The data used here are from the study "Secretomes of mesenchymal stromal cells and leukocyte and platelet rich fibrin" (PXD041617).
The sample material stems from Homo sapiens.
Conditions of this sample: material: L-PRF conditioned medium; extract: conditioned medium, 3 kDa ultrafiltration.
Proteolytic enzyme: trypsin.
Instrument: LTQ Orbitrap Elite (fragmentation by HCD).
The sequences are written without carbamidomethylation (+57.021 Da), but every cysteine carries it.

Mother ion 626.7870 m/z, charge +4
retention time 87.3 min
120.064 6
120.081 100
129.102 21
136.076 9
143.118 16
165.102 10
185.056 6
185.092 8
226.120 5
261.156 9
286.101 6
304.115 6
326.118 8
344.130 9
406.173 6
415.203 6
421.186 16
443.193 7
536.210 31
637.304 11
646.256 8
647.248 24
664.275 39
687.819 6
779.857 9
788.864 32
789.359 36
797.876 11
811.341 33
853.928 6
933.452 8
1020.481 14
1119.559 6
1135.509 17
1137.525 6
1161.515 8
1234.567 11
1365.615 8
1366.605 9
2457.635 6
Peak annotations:
- imm(F), 120.081
- y1-H2O, 129.102
- y2, 261.156
- internal TSD, 304.115
- b3-NH3, 344.130
- y6++, 406.173
- y3, 421.186
- b4-NH3, 443.193
- y4, 536.210
- b11-H2O++, 637.304
- y5-H2O, 646.256
- y5-NH3, 647.248
- y5, 664.275
- b12-H2O++, 687.819
- b14-H2O++, 788.864
- b14-NH3++, 789.359
- b14++, 797.876
- y6, 811.341
- b10-NH3, 1161.515
Assignment: QTMVDSSCRILTSDVFQDCNK
Match confidence: good
Monoisotopic mass: 2503.1141 Da; Precursor mass error: +1.9 ppm; Matched intensity: 69%; Residues whose order the peaks leave open: Q1-D14, N20-K21